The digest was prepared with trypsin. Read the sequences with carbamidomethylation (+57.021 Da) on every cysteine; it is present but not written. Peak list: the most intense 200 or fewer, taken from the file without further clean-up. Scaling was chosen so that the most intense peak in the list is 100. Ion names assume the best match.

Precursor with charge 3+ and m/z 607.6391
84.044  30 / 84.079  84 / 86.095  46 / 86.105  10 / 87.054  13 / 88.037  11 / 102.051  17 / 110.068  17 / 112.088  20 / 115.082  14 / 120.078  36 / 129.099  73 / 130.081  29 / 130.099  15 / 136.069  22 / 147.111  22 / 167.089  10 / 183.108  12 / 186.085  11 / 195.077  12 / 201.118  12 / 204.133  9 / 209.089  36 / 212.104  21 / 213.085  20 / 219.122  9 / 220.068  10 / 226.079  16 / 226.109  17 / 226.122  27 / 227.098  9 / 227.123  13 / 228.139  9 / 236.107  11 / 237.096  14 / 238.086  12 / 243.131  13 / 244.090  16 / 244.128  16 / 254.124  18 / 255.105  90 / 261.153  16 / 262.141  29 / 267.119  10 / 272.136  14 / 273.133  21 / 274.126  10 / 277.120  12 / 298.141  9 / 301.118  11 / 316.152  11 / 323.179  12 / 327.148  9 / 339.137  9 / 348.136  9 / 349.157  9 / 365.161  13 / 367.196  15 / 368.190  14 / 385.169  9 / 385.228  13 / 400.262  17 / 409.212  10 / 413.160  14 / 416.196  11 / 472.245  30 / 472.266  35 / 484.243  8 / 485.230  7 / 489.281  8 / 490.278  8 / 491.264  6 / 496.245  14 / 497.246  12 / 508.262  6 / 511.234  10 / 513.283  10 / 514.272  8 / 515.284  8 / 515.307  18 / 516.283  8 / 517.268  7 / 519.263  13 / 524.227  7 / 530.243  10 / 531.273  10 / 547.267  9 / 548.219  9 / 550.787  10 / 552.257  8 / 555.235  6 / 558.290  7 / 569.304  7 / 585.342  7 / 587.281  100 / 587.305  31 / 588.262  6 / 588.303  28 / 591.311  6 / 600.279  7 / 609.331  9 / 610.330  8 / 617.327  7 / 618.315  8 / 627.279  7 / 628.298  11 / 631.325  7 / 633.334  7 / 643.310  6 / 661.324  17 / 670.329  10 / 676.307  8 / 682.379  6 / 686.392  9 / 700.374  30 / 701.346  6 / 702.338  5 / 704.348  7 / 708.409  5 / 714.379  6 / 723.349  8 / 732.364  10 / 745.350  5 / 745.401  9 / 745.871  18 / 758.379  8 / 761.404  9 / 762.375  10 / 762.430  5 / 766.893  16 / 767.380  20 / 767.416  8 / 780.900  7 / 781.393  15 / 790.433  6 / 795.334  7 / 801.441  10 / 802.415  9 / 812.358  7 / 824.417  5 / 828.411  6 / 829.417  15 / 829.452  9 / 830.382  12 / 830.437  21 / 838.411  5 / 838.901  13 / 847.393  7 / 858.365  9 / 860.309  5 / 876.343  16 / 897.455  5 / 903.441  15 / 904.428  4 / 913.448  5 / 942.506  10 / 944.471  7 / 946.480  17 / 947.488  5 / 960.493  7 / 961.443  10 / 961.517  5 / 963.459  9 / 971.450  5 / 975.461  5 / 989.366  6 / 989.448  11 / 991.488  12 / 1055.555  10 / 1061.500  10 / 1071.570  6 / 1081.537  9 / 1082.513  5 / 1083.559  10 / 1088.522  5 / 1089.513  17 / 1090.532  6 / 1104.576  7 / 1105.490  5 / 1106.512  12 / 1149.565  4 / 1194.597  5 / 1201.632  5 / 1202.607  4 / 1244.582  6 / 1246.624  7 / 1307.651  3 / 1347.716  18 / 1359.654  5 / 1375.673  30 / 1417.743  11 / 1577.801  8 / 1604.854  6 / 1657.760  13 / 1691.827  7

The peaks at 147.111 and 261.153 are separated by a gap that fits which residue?
The gap is 114.042, which matches asparagine (N), residue mass 114.043.

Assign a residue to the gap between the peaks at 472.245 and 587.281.
The residue matching the gap of 115.036 is aspartate (D), residue mass 115.027.

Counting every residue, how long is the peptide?
It contains 15 residues.

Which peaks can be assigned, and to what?
y1	147.111
y2	261.153
y13+++	517.268
b2	272.136
b3	385.228
b4	472.245
b5	587.281
b6	700.374
b7	829.417
b10	1246.624
b11	1375.673
b12++	745.350
b13++	780.900
y1-NH3	130.081
y2-NH3	244.128
y6-H2O	704.348
y8-NH3	975.461
y9-H2O++	552.257
y13-NH3++	766.893
b2-H2O	254.124
b2-NH3	255.105
b3-H2O	367.196
b3-NH3	368.190
b6-H2O	682.379
b7-NH3	812.358
b9-H2O	1081.537
b9-NH3	1082.513
b14-NH3	1657.760
a1	88.037
internal LSD-H2O	298.141
internal LSD	316.152
internal LENR	513.283
internal ENRF	547.267
immonium E-H2O	84.044
immonium K-NH3	84.079
immonium L/I	86.095
immonium N	87.054
immonium R-NH3	112.088

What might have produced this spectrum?
DRLSDLENRFENANK (almost certain, 99%)